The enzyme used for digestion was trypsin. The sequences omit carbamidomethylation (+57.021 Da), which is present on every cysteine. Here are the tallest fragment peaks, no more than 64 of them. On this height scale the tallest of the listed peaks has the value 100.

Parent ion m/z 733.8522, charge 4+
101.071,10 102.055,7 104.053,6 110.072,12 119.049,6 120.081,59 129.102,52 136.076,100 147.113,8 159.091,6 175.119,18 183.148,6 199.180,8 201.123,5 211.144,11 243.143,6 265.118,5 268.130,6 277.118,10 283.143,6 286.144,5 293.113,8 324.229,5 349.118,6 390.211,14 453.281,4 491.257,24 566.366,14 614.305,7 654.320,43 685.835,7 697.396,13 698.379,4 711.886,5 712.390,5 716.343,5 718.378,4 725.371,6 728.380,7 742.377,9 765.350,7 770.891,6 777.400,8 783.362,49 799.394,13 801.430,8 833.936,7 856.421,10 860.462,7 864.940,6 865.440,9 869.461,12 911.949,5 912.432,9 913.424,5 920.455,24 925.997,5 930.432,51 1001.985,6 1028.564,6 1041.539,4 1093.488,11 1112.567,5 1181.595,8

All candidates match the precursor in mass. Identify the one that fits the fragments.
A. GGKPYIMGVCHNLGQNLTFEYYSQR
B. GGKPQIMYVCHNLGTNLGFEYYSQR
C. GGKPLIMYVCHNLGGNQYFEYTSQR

C
Matched b and y ions: 6 for A, 5 for B and 19 for C.

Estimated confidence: very strong, 99%
Peak annotations: 136.076 Imm-Y; 120.081 Imm-F; 930.432 y7; 783.362 y6; 654.320 y5; 491.257 y4; 920.455 b17²⁺; 175.119 y1; 566.366 b6; 390.211 y3; 799.394 b15²⁺; 697.396 b7; 110.072 Imm-H; 1093.488 y8; 211.144 internal PL; 856.421 b16²⁺; 101.071 Imm-Q; 277.118 internal FE; 912.432 y7-H2O; 742.377 b13²⁺; 293.113 internal EY; 685.835 b12²⁺; 102.055 Imm-E; 765.350 y6-H2O; 860.462 b8; 183.148 internal PL-CO; 770.891 b14²⁺; 1001.985 b18²⁺; 243.143 b3; 104.053 Imm-M; 324.229 internal PLI; 265.118 internal YT; 911.949 b17-NH3²⁺; 453.281 b5